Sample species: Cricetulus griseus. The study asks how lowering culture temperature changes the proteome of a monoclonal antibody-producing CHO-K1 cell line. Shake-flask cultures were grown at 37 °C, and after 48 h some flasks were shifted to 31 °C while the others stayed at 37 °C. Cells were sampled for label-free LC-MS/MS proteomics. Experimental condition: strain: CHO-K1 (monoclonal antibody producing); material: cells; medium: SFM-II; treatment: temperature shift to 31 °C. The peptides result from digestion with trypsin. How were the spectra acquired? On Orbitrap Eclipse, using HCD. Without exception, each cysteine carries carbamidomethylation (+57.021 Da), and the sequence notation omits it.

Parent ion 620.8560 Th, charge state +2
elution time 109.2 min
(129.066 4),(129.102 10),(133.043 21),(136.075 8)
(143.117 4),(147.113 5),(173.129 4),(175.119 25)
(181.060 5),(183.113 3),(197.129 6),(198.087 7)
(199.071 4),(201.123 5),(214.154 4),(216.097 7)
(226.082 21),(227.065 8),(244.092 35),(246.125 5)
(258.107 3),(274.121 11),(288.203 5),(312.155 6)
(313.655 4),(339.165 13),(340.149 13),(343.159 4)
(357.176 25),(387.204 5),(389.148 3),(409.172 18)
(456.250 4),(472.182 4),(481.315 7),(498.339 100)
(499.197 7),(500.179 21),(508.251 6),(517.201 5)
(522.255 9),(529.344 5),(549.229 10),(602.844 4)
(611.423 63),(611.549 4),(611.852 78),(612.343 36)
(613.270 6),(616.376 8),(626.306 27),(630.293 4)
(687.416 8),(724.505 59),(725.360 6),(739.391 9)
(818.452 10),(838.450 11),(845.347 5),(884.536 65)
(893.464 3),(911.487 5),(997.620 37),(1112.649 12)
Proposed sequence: QDLCLLPLIR - 0.99
Modified residues: only the fixed ones; Molecular formula: C55H97N15O15S; Monoisotopic mass: 1239.7009 Da; Explained intensity: 75%; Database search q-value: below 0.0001
Annotation: y4 at 498.339; precursor-H2O++ at 611.852; y7 at 884.536; y5 at 611.423; y6 at 724.505; y8 at 997.620; precursor-NH3++ at 612.343; b2 at 244.092; b3 at 357.176; y1 at 175.119; b2-H2O at 226.082; b4-NH3 at 500.179; imm. C(cam) at 133.043; b3-NH3 at 340.149; b3-H2O at 339.165; y9 at 1112.649; int LC at 274.121; b2-NH3 at 227.065; a2 at 216.097; b4-H2O at 499.197; y4-NH3 at 481.315; b6-H2O at 725.360; b5-NH3 at 613.270; b4 at 517.201; y2 at 288.203; int LCL at 387.204; int LC-CO at 246.125; b5 at 630.293; int DLC at 389.148
Probably mixed in: NEVQSLNQEMASLLQR, charge 3, m/z 620.65; its peaks: b3 at 343.159; y4 at 529.344; y5 at 616.376; y6 at 687.416; y7 at 818.452